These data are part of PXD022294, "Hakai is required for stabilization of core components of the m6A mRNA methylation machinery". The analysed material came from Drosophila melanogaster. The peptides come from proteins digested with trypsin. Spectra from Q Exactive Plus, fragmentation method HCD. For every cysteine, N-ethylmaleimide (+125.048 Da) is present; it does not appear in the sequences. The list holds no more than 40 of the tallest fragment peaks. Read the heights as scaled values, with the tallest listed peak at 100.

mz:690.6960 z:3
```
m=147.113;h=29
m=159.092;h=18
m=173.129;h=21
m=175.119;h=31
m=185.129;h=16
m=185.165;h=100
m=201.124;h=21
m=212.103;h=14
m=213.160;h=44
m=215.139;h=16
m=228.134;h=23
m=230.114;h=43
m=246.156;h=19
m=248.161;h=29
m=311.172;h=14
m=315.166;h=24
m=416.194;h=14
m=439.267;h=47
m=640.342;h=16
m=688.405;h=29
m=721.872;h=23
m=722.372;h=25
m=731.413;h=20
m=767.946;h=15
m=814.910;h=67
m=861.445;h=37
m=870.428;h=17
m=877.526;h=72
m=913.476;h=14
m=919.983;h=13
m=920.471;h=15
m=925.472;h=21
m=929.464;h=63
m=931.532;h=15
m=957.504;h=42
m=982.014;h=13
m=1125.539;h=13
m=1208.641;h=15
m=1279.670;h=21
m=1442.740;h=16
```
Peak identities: 147.113 [y1] | 248.161 [y2] | 688.405 [y6] | 931.532 [y8] | 1208.641 [y10] | 1279.670 [y11] | 640.342 [y11++] | 1442.740 [y12] | 721.872 [y12++] | 814.910 [y13++] | 929.464 [y15++] | 213.160 [b2] | 870.428 [y14-NH3++] | 920.471 [y15-H2O++] | 185.165 [a2] | 173.129 [internal VT-CO] | 201.124 [internal VT] | 212.103 [internal TQ-H2O] | 230.114 [internal TQ] | 416.194 [internal TQW] | 159.092 [imm W] | 722.372 [y12++ isotope]
Candidate peptides:
#1 IVTQWYANYDKPMLVTK [0.99]
Precursor mass error: +0.3 ppm | Backbone bonds with an ion: 9 of 16 | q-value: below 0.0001 | Order taken from the database: I1-V2, T3-Q4, N8-Y9, D10-K11, P12-V15